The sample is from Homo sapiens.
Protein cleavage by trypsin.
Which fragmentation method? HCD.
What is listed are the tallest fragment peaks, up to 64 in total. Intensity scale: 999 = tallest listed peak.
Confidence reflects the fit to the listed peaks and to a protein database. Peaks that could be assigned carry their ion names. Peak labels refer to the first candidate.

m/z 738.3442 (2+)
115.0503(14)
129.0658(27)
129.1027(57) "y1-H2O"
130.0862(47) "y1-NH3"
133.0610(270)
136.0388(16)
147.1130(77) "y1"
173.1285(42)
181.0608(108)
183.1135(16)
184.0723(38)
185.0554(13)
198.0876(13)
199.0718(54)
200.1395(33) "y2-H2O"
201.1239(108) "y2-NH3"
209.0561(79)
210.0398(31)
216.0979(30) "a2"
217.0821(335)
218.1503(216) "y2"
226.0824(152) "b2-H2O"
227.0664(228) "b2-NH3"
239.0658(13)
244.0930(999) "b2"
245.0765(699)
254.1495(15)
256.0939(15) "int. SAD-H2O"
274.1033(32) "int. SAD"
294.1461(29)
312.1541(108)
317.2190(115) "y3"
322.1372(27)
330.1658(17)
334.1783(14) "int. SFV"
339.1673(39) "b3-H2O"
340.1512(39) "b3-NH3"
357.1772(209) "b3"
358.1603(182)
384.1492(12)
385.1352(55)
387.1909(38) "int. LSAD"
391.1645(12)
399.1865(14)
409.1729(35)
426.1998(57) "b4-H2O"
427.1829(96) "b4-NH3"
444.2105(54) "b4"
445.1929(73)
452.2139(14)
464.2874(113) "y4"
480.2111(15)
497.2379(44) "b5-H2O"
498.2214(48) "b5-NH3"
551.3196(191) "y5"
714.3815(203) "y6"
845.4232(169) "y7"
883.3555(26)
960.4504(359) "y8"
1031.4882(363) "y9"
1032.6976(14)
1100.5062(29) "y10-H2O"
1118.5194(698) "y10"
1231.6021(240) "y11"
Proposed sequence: DQLSADMYSFVAK isolated at M+1
Posterior probability: 0.90
Not ruled out: none in contention
Modifications: none; Chemical formula: C65H99N15O22S; Share of listed intensity explained: 68%; Organism: Homo sapiens; Precursor neutral mass: 1474.674 Da (M+1 peak); Order not shown by the fragments: D1-Q2